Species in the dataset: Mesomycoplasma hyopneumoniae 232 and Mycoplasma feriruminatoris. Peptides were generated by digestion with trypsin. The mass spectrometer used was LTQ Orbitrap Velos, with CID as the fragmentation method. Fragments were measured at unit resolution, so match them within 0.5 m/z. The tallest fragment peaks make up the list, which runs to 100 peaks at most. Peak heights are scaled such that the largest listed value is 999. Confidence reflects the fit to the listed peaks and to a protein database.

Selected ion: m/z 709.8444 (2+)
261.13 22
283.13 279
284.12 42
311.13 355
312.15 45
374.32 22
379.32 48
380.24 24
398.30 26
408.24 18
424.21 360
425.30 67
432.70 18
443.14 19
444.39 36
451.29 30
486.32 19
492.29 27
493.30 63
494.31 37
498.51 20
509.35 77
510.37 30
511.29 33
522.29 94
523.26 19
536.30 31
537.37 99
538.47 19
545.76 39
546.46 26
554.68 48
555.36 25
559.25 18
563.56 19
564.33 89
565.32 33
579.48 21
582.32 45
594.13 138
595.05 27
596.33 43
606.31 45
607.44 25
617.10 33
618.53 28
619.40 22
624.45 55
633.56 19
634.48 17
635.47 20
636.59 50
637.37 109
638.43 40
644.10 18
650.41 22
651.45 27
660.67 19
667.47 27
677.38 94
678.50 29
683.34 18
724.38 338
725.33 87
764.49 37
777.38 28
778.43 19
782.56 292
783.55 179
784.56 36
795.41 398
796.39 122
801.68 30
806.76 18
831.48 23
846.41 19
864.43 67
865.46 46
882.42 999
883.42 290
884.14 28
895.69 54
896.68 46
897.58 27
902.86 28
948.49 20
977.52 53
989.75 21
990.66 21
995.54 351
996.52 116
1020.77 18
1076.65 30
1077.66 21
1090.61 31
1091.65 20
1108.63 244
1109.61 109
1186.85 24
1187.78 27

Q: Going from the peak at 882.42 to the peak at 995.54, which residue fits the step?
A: The spacing comes out at 113.12. That corresponds to leucine or isoleucine (L/I), residue mass 113.08.

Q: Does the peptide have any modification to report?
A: No, nothing to report.

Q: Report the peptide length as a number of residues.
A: Residue count: 13.

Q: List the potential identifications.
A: YFLLSASDNSSSK
P(correct): 99%
Lower-ranked matches: none

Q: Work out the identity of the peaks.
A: y9+ (882.42); y8+ (795.41); b3+ (424.21); b2+ (311.13); y10+ (995.54); y7+ (724.38); b7+ (782.56); y9+ M+1 (883.42); a2+ (283.13); y11+ (1108.63); b7+ M+1 (783.55); y8+ M+1 (796.39); y10+ M+1 (996.52); y11+ M+1 (1109.61); y6+ (637.37); b4+ (537.37); b6-H2O+ (677.38); y5+ (522.29); y7+ M+1 (725.33); a4+ (509.35); b3+ M+1 (425.30); y9-H2O+ (864.43); b5+ (624.45); y10-H2O+ (977.52); b5-H2O+ (606.31); a5+ (596.33); y6+ M+1 (638.43); b7-H2O+ (764.49); y11-H2O+ (1090.61); b6-H2O+ M+1 (678.50); y8-H2O+ (777.38); a6+ (667.47); y5+ M+1 (523.26); b4+ M+1 (538.47); y4+ (408.24)